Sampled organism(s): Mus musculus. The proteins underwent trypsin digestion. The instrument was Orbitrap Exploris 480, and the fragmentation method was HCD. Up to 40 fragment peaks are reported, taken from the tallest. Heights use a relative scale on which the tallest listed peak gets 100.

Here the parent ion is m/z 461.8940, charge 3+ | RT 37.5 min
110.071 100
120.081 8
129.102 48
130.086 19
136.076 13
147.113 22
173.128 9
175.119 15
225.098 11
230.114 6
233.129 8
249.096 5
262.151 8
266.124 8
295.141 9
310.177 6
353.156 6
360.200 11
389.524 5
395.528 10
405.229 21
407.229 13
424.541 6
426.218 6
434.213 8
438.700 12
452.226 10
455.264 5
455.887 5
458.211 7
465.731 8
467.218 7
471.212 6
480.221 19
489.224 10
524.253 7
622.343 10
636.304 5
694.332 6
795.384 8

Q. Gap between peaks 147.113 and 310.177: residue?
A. The match is tyrosine (Y): gap 163.064, residue mass 163.063.

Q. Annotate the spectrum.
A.
mz,ion
147.113,y1 +K
310.177,y2 +Y
407.229,y3 +P
694.332,y6 +GET
795.384,y7 +T
266.124,b2 +HQ
353.156,b3 +S
452.226,b4 +V
295.141,b5²⁺ +H
438.700,b8²⁺ +TGE
489.224,b9²⁺ +T
129.102,y1-H2O
130.086,y1-NH3
458.211,y8-NH3²⁺
249.096,b2-NH3
434.213,b4-H2O
480.221,b9-H2O²⁺
455.887,parent-H2O³⁺
110.071,imm(H)
136.076,imm(Y)

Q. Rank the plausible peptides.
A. HQSVHTGETPYK
Est. probability: 0.99

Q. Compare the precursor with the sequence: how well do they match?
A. Calc. m/z 461.8932, error +1.7 ppm.

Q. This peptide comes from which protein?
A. Zinc finger protein 568 (Znf568, E9PYI1), residues 521 to 532.

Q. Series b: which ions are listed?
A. b2, b3, b4, b5, b8 and b9.

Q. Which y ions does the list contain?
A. y1, y2, y3, y6 and y7.